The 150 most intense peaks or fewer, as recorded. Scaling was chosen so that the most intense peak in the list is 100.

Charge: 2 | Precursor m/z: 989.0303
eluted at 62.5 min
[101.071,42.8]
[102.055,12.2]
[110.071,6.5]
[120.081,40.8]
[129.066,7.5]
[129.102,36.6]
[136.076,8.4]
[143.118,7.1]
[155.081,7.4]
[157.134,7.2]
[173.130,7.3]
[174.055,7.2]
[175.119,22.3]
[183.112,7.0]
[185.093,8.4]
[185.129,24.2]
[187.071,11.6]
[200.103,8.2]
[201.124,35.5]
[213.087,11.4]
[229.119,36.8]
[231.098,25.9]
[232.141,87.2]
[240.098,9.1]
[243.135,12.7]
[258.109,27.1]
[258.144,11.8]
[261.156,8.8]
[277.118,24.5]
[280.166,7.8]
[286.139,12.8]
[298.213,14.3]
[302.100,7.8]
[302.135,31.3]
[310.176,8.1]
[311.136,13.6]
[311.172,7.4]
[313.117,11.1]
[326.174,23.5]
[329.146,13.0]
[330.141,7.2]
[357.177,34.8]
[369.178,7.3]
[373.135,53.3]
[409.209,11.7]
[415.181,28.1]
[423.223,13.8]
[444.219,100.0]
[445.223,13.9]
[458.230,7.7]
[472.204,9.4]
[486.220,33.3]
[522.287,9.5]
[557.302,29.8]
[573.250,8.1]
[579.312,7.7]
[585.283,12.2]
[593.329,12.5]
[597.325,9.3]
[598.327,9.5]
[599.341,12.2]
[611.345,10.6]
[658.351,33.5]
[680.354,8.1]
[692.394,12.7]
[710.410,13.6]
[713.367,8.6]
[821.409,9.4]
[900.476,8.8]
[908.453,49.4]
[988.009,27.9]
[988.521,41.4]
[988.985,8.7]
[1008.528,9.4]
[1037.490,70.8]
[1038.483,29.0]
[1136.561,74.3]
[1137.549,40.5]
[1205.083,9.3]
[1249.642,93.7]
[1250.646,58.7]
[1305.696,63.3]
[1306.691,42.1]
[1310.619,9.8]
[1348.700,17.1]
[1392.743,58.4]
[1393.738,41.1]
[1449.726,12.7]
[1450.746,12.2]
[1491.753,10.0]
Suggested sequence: LALETTVLVESYTLPDGR (prob. 0.99)
Elemental formula: C88H145N21O30
Calculated mass: 1976.0466 Da
Precursor mass error: -0.3 ppm
Matched intensity: 38%
Backbone bonds with an ion: 13 of 17
Neutral mass: 1976.046 Da
Assignments:
| m/z | ion |
|---|---|
| 102.055 | immonium E |
| 136.076 | immonium Y |
| 157.134 | a2 |
| 175.119 | y1 |
| 185.129 | b2 |
| 232.141 | y2 |
| 298.213 | b3 |
| 326.174 | int(LPD) |
| 330.141 | y3-NH3 |
| 444.219 | y4 |
| 445.223 | y4 M+1 |
| 557.302 | y5 |
| 611.345 | b6-H2O |
| 658.351 | y6 |
| 710.410 | b7-H2O |
| 821.409 | y7 |
| 908.453 | y8 |
| 1037.490 | y9 |
| 1136.561 | y10 |
| 1249.642 | y11 |
| 1250.646 | y11 M+1 |
| 1348.700 | y12 |
Further peaks fit a co-eluting peptide: LDADAVSPTVSQLSAVFEK [z=2] - b2 229.119, b4 415.181, y3 423.223, b5 486.220, y5 593.329, y12 1305.696, y13 1392.743

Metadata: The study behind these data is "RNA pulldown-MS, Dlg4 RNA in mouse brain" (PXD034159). The sample derives from Mus musculus. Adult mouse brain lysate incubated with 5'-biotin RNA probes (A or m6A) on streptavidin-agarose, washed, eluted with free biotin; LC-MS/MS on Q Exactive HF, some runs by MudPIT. Digestion enzyme: trypsin. MS used: Q Exactive HF.